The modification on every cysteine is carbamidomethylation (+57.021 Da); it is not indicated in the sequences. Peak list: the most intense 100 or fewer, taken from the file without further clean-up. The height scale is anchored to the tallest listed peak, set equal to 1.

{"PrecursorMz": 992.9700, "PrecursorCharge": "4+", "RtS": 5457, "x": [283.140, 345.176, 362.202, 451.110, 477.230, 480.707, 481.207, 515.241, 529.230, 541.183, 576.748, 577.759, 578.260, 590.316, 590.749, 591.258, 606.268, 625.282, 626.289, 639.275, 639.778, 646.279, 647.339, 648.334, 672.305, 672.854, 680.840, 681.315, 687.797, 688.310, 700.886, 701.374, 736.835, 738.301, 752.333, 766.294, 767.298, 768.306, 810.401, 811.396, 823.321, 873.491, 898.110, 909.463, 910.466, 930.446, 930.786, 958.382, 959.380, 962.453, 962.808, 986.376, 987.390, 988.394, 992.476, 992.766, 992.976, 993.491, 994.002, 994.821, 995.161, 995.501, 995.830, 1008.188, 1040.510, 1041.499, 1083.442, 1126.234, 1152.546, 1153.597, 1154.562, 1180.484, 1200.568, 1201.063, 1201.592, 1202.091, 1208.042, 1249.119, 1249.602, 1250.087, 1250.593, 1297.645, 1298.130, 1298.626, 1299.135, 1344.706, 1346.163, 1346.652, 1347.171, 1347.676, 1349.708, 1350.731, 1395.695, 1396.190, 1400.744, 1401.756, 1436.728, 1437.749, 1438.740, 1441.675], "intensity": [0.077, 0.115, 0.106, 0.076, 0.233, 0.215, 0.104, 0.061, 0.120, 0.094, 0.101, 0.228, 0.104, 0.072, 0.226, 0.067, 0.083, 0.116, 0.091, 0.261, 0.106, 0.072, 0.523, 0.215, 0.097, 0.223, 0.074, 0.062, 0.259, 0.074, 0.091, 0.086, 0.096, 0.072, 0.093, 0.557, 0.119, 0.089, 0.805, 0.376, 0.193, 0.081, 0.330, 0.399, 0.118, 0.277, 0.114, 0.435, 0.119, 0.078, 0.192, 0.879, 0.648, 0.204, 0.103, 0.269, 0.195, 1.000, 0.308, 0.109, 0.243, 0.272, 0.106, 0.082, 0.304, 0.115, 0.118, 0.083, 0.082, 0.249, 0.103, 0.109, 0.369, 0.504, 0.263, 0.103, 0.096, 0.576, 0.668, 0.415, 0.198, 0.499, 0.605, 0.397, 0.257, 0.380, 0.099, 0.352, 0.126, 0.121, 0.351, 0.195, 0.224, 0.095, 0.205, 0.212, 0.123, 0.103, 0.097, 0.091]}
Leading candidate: [Carbamyl]-PRQPRADRCPPPPRTLPPGACQAARCQADSECPR, probability 60%
Neutral mass: 3967.851 Da
Peak identities: y25+++ at 930.446, y25+++ 13C at 930.786, precursor++++ at 992.976, b24++ at 1346.163, y24++ at 1346.652

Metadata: Organism: Homo sapiens. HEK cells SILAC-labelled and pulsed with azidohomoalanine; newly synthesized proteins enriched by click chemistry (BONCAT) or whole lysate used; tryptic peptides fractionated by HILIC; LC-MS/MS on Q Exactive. Recorded for this sample: material: cultured cells; fraction: HILIC fraction 14. Fragmentation by HCD.